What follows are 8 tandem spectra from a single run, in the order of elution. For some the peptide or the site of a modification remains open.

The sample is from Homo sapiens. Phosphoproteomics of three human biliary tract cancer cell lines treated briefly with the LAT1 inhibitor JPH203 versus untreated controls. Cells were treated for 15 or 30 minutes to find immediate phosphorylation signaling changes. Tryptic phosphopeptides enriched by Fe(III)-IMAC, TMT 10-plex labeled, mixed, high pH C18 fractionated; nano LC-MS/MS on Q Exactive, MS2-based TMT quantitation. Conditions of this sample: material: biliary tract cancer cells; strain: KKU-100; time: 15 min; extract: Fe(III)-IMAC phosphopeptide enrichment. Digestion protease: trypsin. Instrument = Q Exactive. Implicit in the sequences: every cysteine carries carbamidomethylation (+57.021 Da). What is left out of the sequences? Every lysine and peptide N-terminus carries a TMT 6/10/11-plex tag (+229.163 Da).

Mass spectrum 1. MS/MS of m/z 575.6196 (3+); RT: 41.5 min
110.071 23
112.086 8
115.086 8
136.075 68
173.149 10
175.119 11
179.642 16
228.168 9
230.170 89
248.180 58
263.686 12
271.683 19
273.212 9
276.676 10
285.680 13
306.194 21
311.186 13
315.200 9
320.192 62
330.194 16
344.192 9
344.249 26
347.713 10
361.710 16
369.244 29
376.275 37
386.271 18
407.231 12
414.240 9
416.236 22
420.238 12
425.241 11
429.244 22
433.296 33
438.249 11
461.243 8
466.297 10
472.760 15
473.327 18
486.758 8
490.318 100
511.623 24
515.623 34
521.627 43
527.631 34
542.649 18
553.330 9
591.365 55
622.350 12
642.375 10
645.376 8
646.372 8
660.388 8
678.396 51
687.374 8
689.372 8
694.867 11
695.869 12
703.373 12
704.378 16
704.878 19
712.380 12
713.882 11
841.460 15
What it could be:
  RPSS(ph)M(ox)YSTGGK - 80%
  RPS(ph)SM(ox)YSTGGK - 20%
Observed mass: 1723.837 Da
Identified fragments, taking the likeliest candidate: y1 +K 376.275 | y2 +G 433.296 | y3 +G 490.318 | y4 +T 591.365 | y5 +S 678.396 | y6 +Y 841.460 | b1 +R 386.271 | b3 2+ +PS 285.680 | y5-H2O 660.388 | b2-NH3 466.297 | b3-NH3 553.330 | b3-H2O 2+ 276.676 | b4-H3PO4 2+ 320.192 | imm R-NH3 112.086 | imm Y 136.075 | cleaved tag 230.170

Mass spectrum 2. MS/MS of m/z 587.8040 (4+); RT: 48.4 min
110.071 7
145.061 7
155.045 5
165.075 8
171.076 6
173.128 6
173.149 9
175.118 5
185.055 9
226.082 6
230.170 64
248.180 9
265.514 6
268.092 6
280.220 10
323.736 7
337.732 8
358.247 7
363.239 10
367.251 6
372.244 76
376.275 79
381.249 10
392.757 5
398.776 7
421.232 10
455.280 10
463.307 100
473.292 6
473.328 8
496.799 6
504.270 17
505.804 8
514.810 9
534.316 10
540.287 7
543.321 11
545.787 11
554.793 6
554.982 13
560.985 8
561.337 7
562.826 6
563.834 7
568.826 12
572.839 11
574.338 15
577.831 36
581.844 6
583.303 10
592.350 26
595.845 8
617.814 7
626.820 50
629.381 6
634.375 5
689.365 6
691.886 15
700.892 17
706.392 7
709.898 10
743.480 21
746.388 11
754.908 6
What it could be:
  KSS(ph)PSTGSLDSGNESK - 85%
  another sequence or form - 15%
Molecular formula: C86[13C]12H166N22[15N]3O38P; Intensity explained: 60%; Observed mass: 2347.187 Da
Identified fragments: y1 +K 376.275 | y2 +S 463.307 | y3 +E 592.350 | y4 +N 706.392 | y9 2+ 583.303 | b2 2+ +KS 337.732 | b3 2+ +S(ph) 421.232 | y3-H2O 574.338 | y4-NH3 689.365 | y5-NH3 746.388 | b3-H3PO4 743.480 | b3-H3PO4 2+ 372.244 | b5-H2O 2+ 504.270 | b6-H3PO4 2+ 514.810 | b6-H2O 2+ 554.793 | b7-H3PO4 2+ 543.321 | b8-H2O 2+ 626.820 | b10-H3PO4 2+ 700.892 | int. GS 145.061 | cleaved tag 230.170

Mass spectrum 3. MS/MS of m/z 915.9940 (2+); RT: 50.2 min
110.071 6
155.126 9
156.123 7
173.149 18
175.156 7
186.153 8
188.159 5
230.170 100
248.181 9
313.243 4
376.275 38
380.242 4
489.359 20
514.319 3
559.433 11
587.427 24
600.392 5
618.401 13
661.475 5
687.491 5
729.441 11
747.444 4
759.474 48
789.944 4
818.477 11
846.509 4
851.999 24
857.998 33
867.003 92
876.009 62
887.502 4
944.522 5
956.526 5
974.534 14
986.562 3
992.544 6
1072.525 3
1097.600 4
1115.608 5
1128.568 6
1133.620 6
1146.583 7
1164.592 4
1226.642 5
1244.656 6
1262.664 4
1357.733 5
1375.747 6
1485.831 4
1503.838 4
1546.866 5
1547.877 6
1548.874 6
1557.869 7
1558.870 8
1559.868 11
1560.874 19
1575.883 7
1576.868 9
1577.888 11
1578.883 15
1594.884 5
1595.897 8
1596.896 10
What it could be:
  KGDSS(ph)AEELK - 98%
Molecular formula: C67[13C]12H135N15[15N]3O28P; Intensity explained: 50%; Observed mass: 1829.973 Da
Identified fragments: y1 +K 376.275 | y2 +L 489.359 | y3 +E 618.401 | y4 +E 747.444 | y5 +A 818.477 | b1 +K 587.427 | b3 +GD 759.474 | b4 +S 846.509 | y3-H2O 600.392 | y6-H3PO4 887.502 | y7-H3PO4 974.534 | y9-H3PO4 1146.583 | b6-H3PO4 986.562 | b7-H3PO4 1115.608 | b8-H3PO4 1244.656 | b9-H3PO4 1357.733 | a1 559.433 | p-H3PO4 2+ 867.003 | cleaved tag 230.170

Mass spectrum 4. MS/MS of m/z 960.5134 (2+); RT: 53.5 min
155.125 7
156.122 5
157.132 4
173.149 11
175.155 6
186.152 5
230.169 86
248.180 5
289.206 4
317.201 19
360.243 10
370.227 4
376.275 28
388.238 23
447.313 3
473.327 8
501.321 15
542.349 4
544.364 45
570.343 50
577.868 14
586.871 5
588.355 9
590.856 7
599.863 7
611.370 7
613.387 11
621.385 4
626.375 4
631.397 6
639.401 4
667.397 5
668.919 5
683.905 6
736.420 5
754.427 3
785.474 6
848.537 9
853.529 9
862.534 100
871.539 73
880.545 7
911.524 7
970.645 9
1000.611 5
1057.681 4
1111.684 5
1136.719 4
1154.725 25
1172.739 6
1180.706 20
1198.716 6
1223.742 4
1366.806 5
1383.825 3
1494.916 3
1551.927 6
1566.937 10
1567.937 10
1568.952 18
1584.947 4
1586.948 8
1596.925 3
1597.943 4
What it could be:
  SALS(ph)PSKS(ph)PAK - 99%
Molecular formula: C70[13C]12H143N16[15N]3O28P2; Intensity explained: 47%; Observed mass: 1919.012 Da
Identified fragments: y1 +K 376.275 | y2 +A 447.313 | y3 +P 544.364 | b1 +S 317.201 | b2 +A 388.238 | b3 +L 501.321 | y4-H3PO4 613.387 | y5-H3PO4 970.645 | y6-H3PO4 1057.681 | y7-H3PO4 1154.725 | y7-H3PO4 2+ 577.868 | b2-H2O 370.227 | b4-H3PO4 570.343 | b5-H3PO4 667.397 | b6-H3PO4 754.427 | b7-H3PO4 1111.684 | a1 289.206 | a2 360.243 | a3 473.327 | p-H3PO4 2+ 911.524 | int. PSK 542.349 | cleaved tag 230.169

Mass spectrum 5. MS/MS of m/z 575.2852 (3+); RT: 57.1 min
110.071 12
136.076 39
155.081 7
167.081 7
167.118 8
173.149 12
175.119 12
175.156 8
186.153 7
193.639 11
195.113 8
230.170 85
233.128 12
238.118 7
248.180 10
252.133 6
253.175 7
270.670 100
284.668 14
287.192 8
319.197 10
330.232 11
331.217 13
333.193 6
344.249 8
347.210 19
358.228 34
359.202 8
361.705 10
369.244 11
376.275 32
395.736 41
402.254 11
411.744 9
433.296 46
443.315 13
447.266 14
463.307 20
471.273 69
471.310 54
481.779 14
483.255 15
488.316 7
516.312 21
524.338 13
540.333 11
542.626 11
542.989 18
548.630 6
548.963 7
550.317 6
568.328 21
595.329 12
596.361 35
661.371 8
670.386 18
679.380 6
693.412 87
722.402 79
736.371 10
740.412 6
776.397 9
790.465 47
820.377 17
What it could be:
  RFPGYDS(ph)ESK - 65%
  RFPGY(ph)DSESK - 20%
  another sequence or form - 15%
Observed mass: 1722.834 Da
Identified fragments, taking the likeliest candidate: y1 +K 376.275 | y2 +S 463.307 | b1 2+ +R 193.639 | b6 2+ 483.255 | y4-H3PO4 661.371 | y5-H3PO4 776.397 | b2-NH3 516.312 | b4-NH3 670.386 | p-H3PO4 3+ 542.626 | imm Y 136.076 | cleaved tag 230.170

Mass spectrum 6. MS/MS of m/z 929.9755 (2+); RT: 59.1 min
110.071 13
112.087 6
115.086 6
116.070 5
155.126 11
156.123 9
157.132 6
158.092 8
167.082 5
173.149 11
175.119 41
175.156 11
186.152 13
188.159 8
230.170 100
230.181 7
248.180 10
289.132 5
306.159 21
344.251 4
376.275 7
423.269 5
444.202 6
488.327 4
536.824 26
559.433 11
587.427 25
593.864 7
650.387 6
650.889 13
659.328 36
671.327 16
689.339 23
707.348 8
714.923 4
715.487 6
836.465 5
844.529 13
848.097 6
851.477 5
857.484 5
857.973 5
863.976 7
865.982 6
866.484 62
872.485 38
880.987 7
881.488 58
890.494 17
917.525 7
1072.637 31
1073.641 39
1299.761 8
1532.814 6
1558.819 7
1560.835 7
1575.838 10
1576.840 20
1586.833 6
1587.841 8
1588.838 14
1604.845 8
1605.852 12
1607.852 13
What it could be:
  KQELDLNSS(ph)MR - 70%
  KQELDLNS(ph)SMR - 25%
Observed mass: 1857.936 Da
Identified fragments, taking the likeliest candidate: y1 +R 175.119 | y2 +M 306.159 | b1 +K 587.427 | b2 +Q 715.487 | b3 +E 844.529 | b5 +LD 1072.637 | b5 2+ 536.824 | b7 +LN 1299.761 | b7 2+ 650.387 | y1-NH3 158.092 | y2-NH3 289.132 | y6-H3PO4 689.339 | a1 559.433 | p-H3PO4 2+ 880.987 | imm R-NH3 112.087 | cleaved tag 230.170 | b5 iso1 1073.641

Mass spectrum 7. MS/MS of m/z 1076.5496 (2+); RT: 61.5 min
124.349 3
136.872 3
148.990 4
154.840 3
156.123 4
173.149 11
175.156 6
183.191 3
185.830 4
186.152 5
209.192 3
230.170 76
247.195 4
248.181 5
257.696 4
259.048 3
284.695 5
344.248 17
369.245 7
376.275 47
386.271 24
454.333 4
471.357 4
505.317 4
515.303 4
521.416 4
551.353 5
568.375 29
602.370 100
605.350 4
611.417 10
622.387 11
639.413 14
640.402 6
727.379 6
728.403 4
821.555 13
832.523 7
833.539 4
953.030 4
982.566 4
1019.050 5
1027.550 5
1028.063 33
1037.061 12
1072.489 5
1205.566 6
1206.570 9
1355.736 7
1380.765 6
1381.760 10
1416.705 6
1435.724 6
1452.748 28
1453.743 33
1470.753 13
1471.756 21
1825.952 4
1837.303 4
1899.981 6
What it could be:
  RLS(ph)APLPSSCGDPEK - 98%
Molecular formula: C83[13C]8H153N22[15N]2O31PS; Intensity explained: 53%; Observed mass: 2151.085 Da
Identified fragments: y1 +K 376.275 | y2 +E 505.317 | y3 +P 602.370 | y9 1205.566 | b1 +R 386.271 | b3-H3PO4 568.375 | b4-H3PO4 639.413 | b12-H3PO4 1452.748 | a2 471.357 | p-H3PO4 2+ 1027.550 | cleaved tag 230.170 | b12-H3PO4 iso1 1453.743

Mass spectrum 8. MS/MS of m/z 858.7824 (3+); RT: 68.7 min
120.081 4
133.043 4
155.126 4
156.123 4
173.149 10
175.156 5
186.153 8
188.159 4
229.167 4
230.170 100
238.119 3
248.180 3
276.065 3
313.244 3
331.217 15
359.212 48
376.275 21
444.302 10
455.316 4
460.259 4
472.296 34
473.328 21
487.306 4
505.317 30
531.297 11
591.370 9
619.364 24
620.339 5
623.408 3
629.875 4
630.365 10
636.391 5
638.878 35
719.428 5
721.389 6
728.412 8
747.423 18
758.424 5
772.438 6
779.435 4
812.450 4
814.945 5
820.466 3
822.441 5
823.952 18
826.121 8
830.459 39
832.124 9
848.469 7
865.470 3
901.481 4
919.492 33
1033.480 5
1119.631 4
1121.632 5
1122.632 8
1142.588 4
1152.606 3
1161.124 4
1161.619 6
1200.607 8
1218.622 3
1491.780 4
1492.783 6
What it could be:
  ELFQT(ph)PGTDKPTTDEK - 70%
  ELFQTPGT(ph)DKPTTDEK - 30%
Observed mass: 2573.325 Da
Identified fragments, taking the likeliest candidate: y1 +K 376.275 | y2 +E 505.317 | y3 +D 620.339 | y4 +T 721.389 | y5 +T 822.441 | y6 +P 919.492 | y7 2+ +K 638.878 | y11 2+ 823.952 | b1 +E 359.212 | b2 +L 472.296 | b3 +F 619.364 | b4 +Q 747.423 | y2-H2O 487.306 | y6-H2O 901.481 | y7-H2O 2+ 629.875 | y7-NH3 2+ 630.365 | y11-H2O 2+ 814.945 | y12-H3PO4 2+ 865.470 | b5-H3PO4 830.459 | b9-H3PO4 1200.607 | b10-H3PO4 2+ 779.435 | a1 331.217 | a2 444.302 | a3 591.370 | a4 719.428 | p-H3PO4 3+ 826.121 | int. KP 455.316 | int. PGTDK 728.412 | imm F 120.081 | cleaved tag 230.170